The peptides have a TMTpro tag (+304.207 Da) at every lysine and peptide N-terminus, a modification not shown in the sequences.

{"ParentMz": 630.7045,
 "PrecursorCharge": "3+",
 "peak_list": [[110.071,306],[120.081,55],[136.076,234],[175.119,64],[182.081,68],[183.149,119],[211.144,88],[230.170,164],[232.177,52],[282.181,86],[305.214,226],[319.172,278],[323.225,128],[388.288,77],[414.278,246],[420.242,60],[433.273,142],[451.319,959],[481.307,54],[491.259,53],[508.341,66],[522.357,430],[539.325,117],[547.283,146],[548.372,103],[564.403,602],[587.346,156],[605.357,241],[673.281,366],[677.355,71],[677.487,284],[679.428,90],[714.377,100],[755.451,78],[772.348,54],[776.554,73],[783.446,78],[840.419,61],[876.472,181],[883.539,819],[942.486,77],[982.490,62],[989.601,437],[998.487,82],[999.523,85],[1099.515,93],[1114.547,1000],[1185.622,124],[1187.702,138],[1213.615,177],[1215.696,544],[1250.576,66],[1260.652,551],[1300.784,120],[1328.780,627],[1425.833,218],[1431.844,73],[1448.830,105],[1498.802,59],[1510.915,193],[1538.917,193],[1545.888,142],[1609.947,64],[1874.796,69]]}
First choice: HPPFSEDVLLK
Conf.: 99%
Error: +0.5 ppm
Neutral mass: 1889.092 Da
Residues the ladder does not order: P3-F4, S5-E6
Annotated peaks: 110.071 -> immonium H, 120.081 -> immonium F, 305.214 -> cleaved tag, 414.278 -> a1, 451.319 -> y1, 491.259 -> b6-H2O²⁺, 539.325 -> b2, 564.403 -> y2, 673.281 -> PPFSED internal, 677.487 -> y3, 755.451 -> a4, 776.554 -> y4, 783.446 -> b4, 999.523 -> b6, 1114.547 -> b7, 1185.622 -> a8, 1213.615 -> b8, 1448.830 -> y10

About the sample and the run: The sample under study is from Mus musculus. Sample details: strain: C57BL/6J; genotype: wild type; mixed in run: ages 6, 15, 24 and 30 months. The protease used was trypsin. The instrument was Orbitrap Fusion Lumos.